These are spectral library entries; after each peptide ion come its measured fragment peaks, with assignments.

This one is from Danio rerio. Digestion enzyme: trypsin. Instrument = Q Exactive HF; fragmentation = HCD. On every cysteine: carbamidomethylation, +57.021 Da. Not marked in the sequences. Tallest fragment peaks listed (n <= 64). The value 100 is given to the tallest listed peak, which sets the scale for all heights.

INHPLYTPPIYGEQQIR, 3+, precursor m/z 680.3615
110.072	24	H immonium
120.081	42	?
129.102	25	?
130.086	12	?
136.076	60	Y immonium
147.113	24	?
157.097	12	?
159.091	13	?
175.119	28	y1
185.093	14	?
199.109	10	?
199.180	76	?
201.089	11	?
201.123	34	?
213.087	30	?
215.139	16	?
227.176	30	?
229.119	45	?
261.973	27	?
270.108	10	?
301.448	24	?
303.982	10	?
331.197	19	?
342.202	26	?
349.005	36	?
365.196	14	b3
434.204	43	?
439.227	12	?
447.228	11	y7^2
457.245	11	?
483.744	12	?
486.201	11	?
492.744	100	?
552.315	35	?
555.693	10	?
577.293	9	?
600.824	42	y10^2
662.343	12	?
715.380	13	?
722.372	12	?
730.382	41	y6
738.400	12	b6
763.391	12	?
772.398	68	?
795.419	10	?
820.412	52	?
821.428	19	b7-18
835.448	27	?
839.452	17	b7
887.424	66	?
893.451	65	y7
949.459	54	?
984.486	57	?
1006.520	12	y8
1020.503	69	?
1021.520	36	?
1047.519	14	?
1071.503	11	?
1103.577	32	y9
1104.605	17	?
1118.521	17	?
1133.569	14	?
1135.564	95	?
1349.695	11	b12-17
Estimated probability: 99%

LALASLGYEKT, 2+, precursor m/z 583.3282
110.072	41	?
120.081	84	?
129.103	100	?
130.087	21	?
136.076	55	Y immonium
143.118	20	?
147.078	13	?
147.113	35	?
156.079	9	?
157.134	59	a2
169.098	13	?
169.133	13	?
171.077	9	?
175.119	28	?
184.074	10	?
185.092	12	?
185.129	75	b2
199.182	11	?
200.139	12	?
201.124	13	?
215.140	9	?
240.135	15	?
248.161	13	y2
253.190	9	?
261.662	31	?
265.118	15	?
272.170	23	?
293.113	15	?
298.214	22	b3
301.434	11	?
325.188	11	?
350.222	9	?
367.232	9	?
372.186	9	?
377.201	13	y3
385.256	25	?
522.316	63	?
535.294	9	?
545.273	15	?
550.266	10	?
556.205	9	?
577.280	12	?
597.290	18	y5
621.388	61	?
655.821	12	?
679.338	10	?
685.648	9	?
710.369	16	y6
734.467	26	?
737.352	12	?
775.371	9	?
797.399	43	y7
798.390	10	?
868.441	44	y8
870.395	11	?
872.490	13	?
883.308	16	?
900.335	18	?
907.449	11	?
981.532	37	y9
982.519	11	?
993.481	9	?
1013.411	18	?
1052.567	15	y10
Estimated probability: 99%

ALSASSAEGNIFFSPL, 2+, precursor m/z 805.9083
110.072	2	?
120.081	21	F immonium
129.103	5	?
130.065	2	?
132.102	1	y1
136.076	3	?
147.114	4	?
157.098	6	int. SP-28
157.134	4	a2
159.077	2	int. SA
159.091	1	?
175.119	2	?
183.150	2	?
184.073	2	?
185.093	9	int. SP
185.129	6	b2
201.123	2	int. LS
207.114	2	?
211.146	2	y2-18
213.087	2	?
213.162	1	?
214.156	1	?
217.133	2	?
228.135	2	int. NI
229.155	100	y2
233.166	1	?
247.203	1	?
254.150	3	b3-18
272.162	2	b3
298.176	2	y3-18
299.137	2	?
301.444	3	?
316.188	18	y3
317.186	2	?
325.187	2	b4-18
327.133	1	?
382.171	1	?
454.766	2	?
457.206	2	?
486.240	1	?
515.212	2	?
544.275	1	?
545.270	1	?
554.260	1	?
555.245	2	?
572.274	1	?
621.319	1	?
679.335	1	?
699.322	1	?
717.344	1	b8
723.400	1	?
771.362	1	?
799.362	2	?
817.368	3	?
870.397	2	b10-18
888.412	4	b10
889.403	3	?
908.518	3	?
964.452	2	?
971.445	2	?
983.484	3	b11-18
1001.489	7	b11
1109.580	2	?
1148.553	2	b12
Estimated probability: 99%